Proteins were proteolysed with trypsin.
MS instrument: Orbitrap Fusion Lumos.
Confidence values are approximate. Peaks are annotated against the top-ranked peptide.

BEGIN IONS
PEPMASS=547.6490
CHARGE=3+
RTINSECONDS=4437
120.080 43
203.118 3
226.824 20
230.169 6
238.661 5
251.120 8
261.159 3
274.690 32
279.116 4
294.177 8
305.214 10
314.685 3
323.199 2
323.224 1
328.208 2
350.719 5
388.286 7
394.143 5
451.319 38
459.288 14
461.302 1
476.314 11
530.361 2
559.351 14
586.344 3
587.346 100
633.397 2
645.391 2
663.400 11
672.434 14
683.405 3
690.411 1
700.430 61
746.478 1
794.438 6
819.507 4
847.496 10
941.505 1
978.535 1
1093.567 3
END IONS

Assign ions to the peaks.
451.32 is y_1 +K[+304.2071]; 274.69 is y_2++ +P; 663.40 is y_3 +D; 794.44 is y_4 +M; 941.51 is y_5 +F; 459.29 is b_2 +[+304.2071]-PG; 587.35 is b_3 +Q; 700.43 is b_4 +L; 847.50 is b_5 +F; 978.54 is b_6 +M; 1093.57 is b_7 +D; 530.36 is y_2-H2O; 645.39 is y_3-H2O; 323.20 is y_3-H2O++; 683.41 is b_4-NH3; 559.35 is a_3; 672.43 is a_4; 819.51 is a_5; 251.12 is internal-FM-CO; 261.16 is internal-LF; 279.12 is internal-FM; 394.14 is internal-FMD; 120.08 is immonium F; 305.21 is tag ion

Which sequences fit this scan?
[+304.2071]-PGQLFMDPK[+304.2071] 0.99

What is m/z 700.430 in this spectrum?
m/z 700.430 is labelled b_4, which refers to the first 4 residues (PGQL), charge 1+.

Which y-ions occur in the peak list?
y1, y2, y3, y4 and y5.